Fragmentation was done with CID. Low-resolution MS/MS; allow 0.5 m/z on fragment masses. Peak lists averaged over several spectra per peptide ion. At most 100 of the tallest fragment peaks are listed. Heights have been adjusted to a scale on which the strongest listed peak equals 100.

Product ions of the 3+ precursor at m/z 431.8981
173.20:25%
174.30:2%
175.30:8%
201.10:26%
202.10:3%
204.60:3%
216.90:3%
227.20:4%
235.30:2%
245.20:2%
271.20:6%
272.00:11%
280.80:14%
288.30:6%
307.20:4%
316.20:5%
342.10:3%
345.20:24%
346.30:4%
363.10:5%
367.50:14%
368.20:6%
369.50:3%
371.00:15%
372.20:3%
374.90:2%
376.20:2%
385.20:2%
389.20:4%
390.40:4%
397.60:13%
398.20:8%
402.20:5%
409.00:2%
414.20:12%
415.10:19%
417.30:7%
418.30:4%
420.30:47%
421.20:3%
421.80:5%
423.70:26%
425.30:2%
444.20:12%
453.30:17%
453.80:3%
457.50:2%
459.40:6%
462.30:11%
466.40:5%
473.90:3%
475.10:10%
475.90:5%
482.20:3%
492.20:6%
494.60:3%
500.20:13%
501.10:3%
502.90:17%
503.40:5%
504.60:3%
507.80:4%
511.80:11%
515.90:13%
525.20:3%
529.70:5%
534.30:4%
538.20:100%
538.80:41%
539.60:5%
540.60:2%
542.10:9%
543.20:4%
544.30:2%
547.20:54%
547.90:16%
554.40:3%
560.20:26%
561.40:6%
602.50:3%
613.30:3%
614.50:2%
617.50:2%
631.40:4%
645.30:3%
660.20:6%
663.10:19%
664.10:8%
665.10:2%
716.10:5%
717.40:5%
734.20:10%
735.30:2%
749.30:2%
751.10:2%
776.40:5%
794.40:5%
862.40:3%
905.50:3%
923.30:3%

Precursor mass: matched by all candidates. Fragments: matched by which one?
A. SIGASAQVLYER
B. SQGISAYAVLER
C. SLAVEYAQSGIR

C; SLAVEYAQSGIR. Matched ions (b and y): 3 for A, 6 for B and 22 for C.

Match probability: 0.99
Fragment assignments:
- y3 2+ or a2, 173.20
- b2, 201.10
- b3, 272.00
- y5 2+, 280.80
- y3, 345.20
- b7 2+, 367.50
- b4, 371.00
- y7 2+, 397.60
- y4-H2O, 414.20
- y4-NH3, 415.10
- y8-H2O 2+, 453.30
- y8 2+, 462.30
- b9 2+, 475.10
- b5, 500.20
- b5 iso1, 501.10
- y9 2+, 511.80
- y10-H2O 2+, 538.20
- y10 2+, 547.20
- y5, 560.20
- y6, 631.40
- b6, 663.10
- b6 iso1, 664.10
- b7, 734.20
- b7 iso1, 735.30
- y7, 794.40
- b8, 862.40
- y8, 923.30